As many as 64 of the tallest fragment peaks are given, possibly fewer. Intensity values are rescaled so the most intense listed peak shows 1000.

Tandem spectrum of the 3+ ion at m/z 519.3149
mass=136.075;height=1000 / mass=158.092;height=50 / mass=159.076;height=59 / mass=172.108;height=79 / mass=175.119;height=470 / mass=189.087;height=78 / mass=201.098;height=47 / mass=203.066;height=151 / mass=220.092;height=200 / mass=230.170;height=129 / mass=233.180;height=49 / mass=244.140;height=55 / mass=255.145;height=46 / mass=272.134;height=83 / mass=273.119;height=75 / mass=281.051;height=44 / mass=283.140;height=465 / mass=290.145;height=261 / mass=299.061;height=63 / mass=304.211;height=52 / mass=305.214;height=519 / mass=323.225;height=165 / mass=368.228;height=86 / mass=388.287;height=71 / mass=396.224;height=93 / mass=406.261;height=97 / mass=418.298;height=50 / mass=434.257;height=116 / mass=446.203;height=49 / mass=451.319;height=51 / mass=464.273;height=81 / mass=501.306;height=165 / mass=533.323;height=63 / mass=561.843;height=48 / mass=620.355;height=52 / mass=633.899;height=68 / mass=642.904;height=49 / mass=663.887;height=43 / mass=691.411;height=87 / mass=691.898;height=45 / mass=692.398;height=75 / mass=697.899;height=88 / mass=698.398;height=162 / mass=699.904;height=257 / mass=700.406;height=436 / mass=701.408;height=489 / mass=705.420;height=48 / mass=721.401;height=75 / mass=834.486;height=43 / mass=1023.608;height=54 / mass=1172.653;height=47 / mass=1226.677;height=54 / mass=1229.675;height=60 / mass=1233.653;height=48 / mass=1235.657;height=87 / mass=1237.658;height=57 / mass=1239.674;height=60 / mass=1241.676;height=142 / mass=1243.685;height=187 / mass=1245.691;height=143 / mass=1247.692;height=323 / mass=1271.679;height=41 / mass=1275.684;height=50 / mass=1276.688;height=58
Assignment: (+304.21)-EVSTLK(+304.21)N(+0.98)R
Reliability: high, 99%
Error: +0.1 ppm
Explained intensity: 26%
Cleavages seen: 7 of 7
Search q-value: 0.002
Protein: Myosin-10 (MYH10, P35580)
Location: 1920-1927
Species: Homo sapiens
Observed mass: 1554.923 Da
Peak identities: 305.214 [whole tag]; 175.119 [y1]; 290.145 [y2]; 434.257 [b1]; 406.261 [a1]; 691.411 [b7++]; 272.134 [y2-H2O]; 273.119 [y2-NH3]; 721.401 [b4]; 633.899 [b6++]; 533.323 [b2]; 1023.608 [y6]; 620.355 [b3]; 158.092 [y1-NH3]; 561.843 [y7++]; 705.420 [y3-NH3]; 834.486 [b5]

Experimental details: The sample was prepared from Homo sapiens. Peptides were produced with trypsin as the protease. The instrument in this experiment was Orbitrap Exploris 480; ions were fragmented by HCD.